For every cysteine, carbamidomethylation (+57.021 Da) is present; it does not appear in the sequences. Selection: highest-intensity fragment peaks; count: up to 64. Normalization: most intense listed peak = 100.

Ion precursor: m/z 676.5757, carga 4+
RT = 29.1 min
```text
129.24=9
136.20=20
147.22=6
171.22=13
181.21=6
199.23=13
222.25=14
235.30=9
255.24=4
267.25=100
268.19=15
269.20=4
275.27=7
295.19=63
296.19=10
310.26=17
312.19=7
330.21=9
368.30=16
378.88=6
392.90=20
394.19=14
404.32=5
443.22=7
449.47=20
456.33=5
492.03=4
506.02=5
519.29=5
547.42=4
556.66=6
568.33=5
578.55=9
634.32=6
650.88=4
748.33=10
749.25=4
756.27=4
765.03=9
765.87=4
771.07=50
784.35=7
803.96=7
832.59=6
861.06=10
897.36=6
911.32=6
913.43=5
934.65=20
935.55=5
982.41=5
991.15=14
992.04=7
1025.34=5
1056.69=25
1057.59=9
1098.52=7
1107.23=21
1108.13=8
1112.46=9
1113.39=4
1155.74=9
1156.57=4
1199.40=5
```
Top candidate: MYVPTMIFGHLLTSSNYNDDEKK
Conf.: 0.99
PTMs: none | Precursor mass error: +0.6 ppm | Share of listed intensity explained: 59% | Bond coverage: 19 of 22 | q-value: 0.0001 | Observed mass: 2702.274 Da
Fragment ions: a2 at 267.25; b2 at 295.19; y20+++ at 771.07; y18++ at 1056.69; y19++ at 1107.23; y16++ at 934.65; imm. Y at 136.20; y17++ at 991.15; b3 at 394.19; y6 at 748.33; y15++ at 861.06; y1-H2O or y2-H2O++ at 129.24; y20++ at 1155.74; y9 at 1112.46; y2 at 275.27; y7 at 911.32; y1 at 147.22; y5 at 634.32; y14++ at 832.59; y7++ at 456.33; y4 at 519.29; y10 at 1199.40; y8 at 1025.34; y3 at 404.32; y6 isotope at 749.25; y9 isotope at 1113.39; y11++ at 650.88

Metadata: Organisms in this study: Drosophila melanogaster and Homo sapiens. Sample details: strain: S2. Digestion of the proteins employed trypsin. Which instrument? Orbitrap Fusion. Low-resolution MS/MS; allow 0.5 m/z on fragment masses.